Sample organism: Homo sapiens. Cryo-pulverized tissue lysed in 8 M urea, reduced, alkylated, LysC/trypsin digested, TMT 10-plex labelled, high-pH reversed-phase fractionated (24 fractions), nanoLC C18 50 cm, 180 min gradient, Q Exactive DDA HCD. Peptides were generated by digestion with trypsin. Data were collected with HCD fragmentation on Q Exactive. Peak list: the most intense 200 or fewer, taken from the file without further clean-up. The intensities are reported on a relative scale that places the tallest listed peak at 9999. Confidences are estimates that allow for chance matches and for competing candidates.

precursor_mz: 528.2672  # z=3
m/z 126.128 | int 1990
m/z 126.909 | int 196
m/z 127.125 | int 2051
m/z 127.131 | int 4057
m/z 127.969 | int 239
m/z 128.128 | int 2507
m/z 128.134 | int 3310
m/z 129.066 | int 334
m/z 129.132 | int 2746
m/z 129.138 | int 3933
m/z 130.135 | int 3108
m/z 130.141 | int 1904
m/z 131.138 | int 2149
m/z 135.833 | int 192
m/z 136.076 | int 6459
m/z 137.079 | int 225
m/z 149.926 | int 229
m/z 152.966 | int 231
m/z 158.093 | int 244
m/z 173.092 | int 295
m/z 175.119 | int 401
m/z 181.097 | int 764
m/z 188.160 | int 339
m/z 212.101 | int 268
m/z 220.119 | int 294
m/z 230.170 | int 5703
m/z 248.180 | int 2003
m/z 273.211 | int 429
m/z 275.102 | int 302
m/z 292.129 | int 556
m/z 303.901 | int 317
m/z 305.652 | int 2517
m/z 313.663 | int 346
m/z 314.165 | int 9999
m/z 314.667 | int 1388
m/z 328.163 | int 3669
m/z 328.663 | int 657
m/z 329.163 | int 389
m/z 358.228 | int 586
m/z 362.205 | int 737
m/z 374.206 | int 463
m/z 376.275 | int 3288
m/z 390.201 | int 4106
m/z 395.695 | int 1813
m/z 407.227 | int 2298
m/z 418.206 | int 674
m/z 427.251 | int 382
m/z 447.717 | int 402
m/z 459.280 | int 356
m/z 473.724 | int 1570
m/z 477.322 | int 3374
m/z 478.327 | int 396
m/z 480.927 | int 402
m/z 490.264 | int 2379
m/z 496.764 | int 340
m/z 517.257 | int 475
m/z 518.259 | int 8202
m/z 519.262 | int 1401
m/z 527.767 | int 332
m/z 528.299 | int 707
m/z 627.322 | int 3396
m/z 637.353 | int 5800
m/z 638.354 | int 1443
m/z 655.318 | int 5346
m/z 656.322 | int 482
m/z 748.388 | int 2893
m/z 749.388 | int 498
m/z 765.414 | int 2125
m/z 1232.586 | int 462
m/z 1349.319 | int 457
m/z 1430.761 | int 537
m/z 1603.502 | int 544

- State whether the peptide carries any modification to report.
  Yes, the peptide carries a TMT 6/10/11-plex tag on the N-terminus, carbamidomethylation on C1, carbamidomethylation on C6 and a TMT 6/10/11-plex tag on K8.

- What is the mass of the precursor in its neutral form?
  First m/z − 1.00728, then × 3: 1581.780 Da.

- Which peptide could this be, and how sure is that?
  [TMT6plex]-C[Carbamidomethyl]QHYQC[Carbamidomethyl]TK[TMT6plex]
How sure: 99%
Could also be: none found

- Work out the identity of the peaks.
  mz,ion
376.28,y1
477.32,y2
637.35,y3
765.41,y4
390.20,b1
518.26,b2
655.32,b3
328.16,b3^2+
473.72,b5^2+
748.39,y4-NH3
374.21,y4-H2O^2+
362.21,a1
490.26,a2
627.32,a3
292.13,internal YQ
136.08,immonium Y
230.17,whole tag
126.13,tag reporter
127.13,tag reporter
127.13,tag reporter
128.13,tag reporter
128.13,tag reporter
129.13,tag reporter
129.14,tag reporter
130.14,tag reporter
130.14,tag reporter
131.14,tag reporter
137.08,immonium Y 13C
328.66,b3^2+ 13C
329.16,b3^2+ 13C2
478.33,y2 13C
519.26,b2 13C
638.35,y3 13C
656.32,b3 13C
749.39,y4-NH3 13C

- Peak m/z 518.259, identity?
  The ion b2 gives the peak at m/z 518.259; it corresponds to the first 2 residues (CQ), charge 1+.

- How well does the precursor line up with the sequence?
  That is an error of 0.0 ppm, since the calculated m/z is 528.2672.

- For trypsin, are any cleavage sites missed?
  No.